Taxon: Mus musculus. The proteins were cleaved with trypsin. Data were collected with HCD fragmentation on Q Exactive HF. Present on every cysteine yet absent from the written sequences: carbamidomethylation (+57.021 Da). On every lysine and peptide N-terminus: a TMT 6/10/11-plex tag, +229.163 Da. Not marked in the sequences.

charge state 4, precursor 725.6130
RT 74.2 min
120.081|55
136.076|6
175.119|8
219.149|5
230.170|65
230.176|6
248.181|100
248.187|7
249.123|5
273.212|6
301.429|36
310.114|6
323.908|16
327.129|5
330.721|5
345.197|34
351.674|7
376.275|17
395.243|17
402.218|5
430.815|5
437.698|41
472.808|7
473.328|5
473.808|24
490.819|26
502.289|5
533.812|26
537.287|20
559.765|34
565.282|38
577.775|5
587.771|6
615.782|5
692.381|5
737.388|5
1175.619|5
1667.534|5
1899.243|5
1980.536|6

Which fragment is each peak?
y1 +K at 376.275, y4 2+ +GAR at 330.721, y5 2+ +E at 395.243, y7 2+ +VD at 502.289, y9 +GD at 1175.619, b1 +N[+0.9840] at 345.197, b2 +G at 402.218, b3 +Y at 565.282, b4 2+ +H at 351.674, b6 2+ +GD at 437.698, b9 2+ +LNE at 615.782, a3 at 537.287, int. HGD at 310.114, imm(F) at 120.081, imm(Y) at 136.076, cleaved tag at 230.170

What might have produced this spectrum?
N[+0.9840]GYHGDLNETFFVGDVDEGARK
Assignment confidence: 99%

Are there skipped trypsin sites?
The missed-cleavage count is 1, with no cut after R21.

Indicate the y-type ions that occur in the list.
y1, y4, y5, y7 and y9.